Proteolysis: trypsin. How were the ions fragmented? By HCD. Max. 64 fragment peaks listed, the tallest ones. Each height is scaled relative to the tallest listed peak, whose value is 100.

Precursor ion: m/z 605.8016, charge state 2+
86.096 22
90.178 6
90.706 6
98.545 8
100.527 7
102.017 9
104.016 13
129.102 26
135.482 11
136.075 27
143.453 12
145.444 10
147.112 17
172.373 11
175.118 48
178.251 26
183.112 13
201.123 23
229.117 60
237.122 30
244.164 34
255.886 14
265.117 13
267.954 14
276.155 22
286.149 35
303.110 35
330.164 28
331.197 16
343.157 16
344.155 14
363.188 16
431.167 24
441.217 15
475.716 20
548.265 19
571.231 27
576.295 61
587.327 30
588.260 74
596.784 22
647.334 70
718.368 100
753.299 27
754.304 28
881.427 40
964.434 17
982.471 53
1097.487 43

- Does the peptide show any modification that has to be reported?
  No, none to report.

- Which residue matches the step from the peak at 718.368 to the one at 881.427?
  Gap of 163.059 observed, consistent with residue mass 163.063 for tyrosine (Y).

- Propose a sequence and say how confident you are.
    LDTYAAGSTSPK (99%)

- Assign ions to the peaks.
  Imm-L/I	86.10
y1-H2O	129.10
Imm-Y	136.08
y1	147.11
a2	201.12
b2	229.12
int(TY-CO)	237.12
y2	244.16
int(TY)	265.12
b3	330.16
y3	331.20
y9(2+)	441.22
y6	576.30
precursor-H2O(2+)	596.78
y7	647.33
y8	718.37
y9	881.43
y10	982.47
y11	1097.49

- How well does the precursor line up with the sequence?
  By calculation the m/z is 605.8011, which means an error of +0.8 ppm.